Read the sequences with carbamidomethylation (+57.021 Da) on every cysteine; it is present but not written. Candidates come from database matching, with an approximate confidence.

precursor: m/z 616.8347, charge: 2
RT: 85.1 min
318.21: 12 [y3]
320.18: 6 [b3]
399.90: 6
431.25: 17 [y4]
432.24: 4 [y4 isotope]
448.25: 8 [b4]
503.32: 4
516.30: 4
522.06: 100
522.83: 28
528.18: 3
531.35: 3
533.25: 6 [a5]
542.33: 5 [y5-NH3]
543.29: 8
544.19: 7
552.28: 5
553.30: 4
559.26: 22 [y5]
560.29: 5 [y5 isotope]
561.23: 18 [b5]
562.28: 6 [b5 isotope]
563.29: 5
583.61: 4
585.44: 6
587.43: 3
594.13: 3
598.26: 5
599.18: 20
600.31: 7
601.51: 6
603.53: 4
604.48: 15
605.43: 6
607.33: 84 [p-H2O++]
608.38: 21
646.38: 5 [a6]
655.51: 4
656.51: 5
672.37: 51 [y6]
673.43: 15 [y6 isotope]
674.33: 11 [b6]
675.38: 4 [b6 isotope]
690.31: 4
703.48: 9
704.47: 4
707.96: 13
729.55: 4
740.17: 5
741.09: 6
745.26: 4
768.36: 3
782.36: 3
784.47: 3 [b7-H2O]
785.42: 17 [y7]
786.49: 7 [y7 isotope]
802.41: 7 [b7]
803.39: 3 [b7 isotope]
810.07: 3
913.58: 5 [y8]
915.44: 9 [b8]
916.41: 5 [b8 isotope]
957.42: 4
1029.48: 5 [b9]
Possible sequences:
#1 FGDQILQINGK: 0.99
Modifications: none
Chemical formula: C55H89N15O17
Theoretical neutral mass: 1231.6561 Da
Precursor error: -1.0 ppm
Matched intensity: 49%
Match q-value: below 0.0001

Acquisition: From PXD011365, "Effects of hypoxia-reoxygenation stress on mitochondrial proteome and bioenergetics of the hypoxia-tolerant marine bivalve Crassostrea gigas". Species: Magallana gigas. Sample details: material: gill mitochondria; extract: phosphoprotein-enriched mitochondrial proteins. The proteins underwent trypsin digestion. Fragmentation = CID. The fragment scans are low resolution (about ±0.5 m/z).